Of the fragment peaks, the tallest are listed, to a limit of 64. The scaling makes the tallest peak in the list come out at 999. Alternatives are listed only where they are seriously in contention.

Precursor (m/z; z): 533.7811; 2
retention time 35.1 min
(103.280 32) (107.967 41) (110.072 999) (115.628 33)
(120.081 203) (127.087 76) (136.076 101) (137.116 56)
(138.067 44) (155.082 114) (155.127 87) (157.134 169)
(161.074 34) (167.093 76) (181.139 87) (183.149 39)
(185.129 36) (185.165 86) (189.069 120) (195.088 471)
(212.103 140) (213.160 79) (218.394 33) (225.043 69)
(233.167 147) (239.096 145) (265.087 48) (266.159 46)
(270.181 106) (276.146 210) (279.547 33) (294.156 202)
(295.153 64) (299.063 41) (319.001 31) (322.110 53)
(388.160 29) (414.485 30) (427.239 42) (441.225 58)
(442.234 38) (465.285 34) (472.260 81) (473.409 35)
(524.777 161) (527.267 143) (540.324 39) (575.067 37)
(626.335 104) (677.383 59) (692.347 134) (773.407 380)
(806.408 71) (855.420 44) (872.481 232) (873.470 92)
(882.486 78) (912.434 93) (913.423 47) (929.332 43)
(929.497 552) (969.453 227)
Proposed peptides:
1) HGVFVGSAMR(+6), 0.99
Matched intensity: 55%
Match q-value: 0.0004
Protein: Phosphoenolpyruvate carboxykinase [GTP], mitochondrial (PCK2, Q16822)
Location: 470-479
Protein's organism: Homo sapiens
Neutral mass: 1065.548 Da
Order not shown by the fragments: G6-M9
Peak annotations:
- H immonium, 110.07
- y9+, 929.50
- b2+, 195.09
- y7+, 773.41
- y8+, 872.48
- b3-H2O+, 276.15
- F immonium, 120.08
- b3+, 294.16
- precursor-H2O++, 524.78
- y5+, 527.27
- y6+, 626.34
- y1+, 181.14
- a2+, 167.09
- y2-NH3+, 295.15
- b4+, 441.23
- a3+, 266.16

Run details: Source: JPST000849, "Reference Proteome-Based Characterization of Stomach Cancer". Sample source (organism): Homo sapiens. Gastric cancer cell lysates mixed with a heavy SILAC-labelled reference proteome, digested, peptides fractionated, and fractions analysed by LC-MS/MS on a Q Exactive. Sample conditions: strain: SNU-1; material: cells; health: stomach cancer; fraction: fraction 7. Digest: trypsin. Measured on Q Exactive (HCD).